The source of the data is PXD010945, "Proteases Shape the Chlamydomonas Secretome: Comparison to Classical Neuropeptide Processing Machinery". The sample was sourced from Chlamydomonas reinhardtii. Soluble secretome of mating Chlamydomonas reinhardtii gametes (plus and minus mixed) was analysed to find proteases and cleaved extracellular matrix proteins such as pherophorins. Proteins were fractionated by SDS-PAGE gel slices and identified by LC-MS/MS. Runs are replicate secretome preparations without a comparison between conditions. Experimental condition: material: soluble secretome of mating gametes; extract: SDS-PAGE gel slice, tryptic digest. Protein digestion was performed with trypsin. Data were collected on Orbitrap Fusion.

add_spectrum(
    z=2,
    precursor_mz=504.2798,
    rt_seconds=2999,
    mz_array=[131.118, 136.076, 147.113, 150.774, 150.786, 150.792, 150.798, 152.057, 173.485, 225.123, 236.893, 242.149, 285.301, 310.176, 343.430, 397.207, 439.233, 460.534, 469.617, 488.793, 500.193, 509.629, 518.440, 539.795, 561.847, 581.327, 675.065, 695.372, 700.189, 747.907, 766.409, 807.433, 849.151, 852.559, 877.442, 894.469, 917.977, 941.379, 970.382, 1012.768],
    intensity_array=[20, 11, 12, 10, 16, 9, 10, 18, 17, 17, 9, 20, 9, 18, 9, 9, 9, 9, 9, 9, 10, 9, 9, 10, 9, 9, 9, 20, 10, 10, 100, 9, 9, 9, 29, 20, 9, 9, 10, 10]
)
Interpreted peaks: 136.076: imm(Y) | 147.113: y1 | 225.123: b2-NH3 | 242.149: b2 | 310.176: y2 | 397.207: y3 | 581.327: y5 | 695.372: y6 | 766.409: y7 | 877.442: y8-NH3 | 894.469: y8
Peptide matches:
1) LQANIASYK	0.99
Modified residues: none
Molecular formula: C45H74N12O14
Calculated monoisotopic mass: 1006.5447 Da
Error: +0.3 ppm
Bonds covered: 7 of 8
Protein match: CBM20 domain-containing protein (CHLRE_09g394621v5, A0A2K3DEH1)
Neutral mass: 1006.545 Da
Order not shown by the fragments: I5-A6